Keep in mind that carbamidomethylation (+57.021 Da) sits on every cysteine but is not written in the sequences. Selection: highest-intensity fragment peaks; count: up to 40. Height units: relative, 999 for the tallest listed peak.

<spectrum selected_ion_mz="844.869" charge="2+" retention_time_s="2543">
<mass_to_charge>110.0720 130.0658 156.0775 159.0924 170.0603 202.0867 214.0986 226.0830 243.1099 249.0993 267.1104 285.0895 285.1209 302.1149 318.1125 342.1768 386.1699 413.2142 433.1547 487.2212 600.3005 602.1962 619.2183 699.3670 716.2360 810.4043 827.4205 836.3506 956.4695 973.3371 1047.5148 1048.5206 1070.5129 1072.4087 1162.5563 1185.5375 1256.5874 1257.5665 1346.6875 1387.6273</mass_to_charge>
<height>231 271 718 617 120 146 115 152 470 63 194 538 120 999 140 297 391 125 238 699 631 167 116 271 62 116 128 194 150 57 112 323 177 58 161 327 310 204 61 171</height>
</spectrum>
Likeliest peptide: WDMADNEQVLTTEH
Probability: 99%
Modifications: none; Molecular formula: C71H105N19O27S; Calculated mass: 1687.7148 Da; Intensity explained: 68%; Backbone bonds with an ion: 12 of 13; Source protein: Probable splicing factor YJU2B (YJU2B, P13994); Protein positions: 122-135; Organism: Homo sapiens; Stretches of unproven order: W1-D2
What each peak is:
ion	m/z
y1	156.08
y2	285.12
y3	386.17
y4	487.22
y5	600.30
y6	699.37
y7	827.42
y8	956.47
y9	1070.51
y10	1185.54
y11	1256.59
y12	1387.63
b2	302.11
b3	433.15
b5	619.22
y2-H2O	267.11
y7-NH3	810.40
b6-NH3	716.24
b8-NH3	973.34
b9-NH3	1072.41
prec-NH3++	836.35
int. DMA	318.11
imm(H)	110.07
imm(W)	159.09

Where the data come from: The sample material stems from Homo sapiens. Note that fragmentation was by HCD.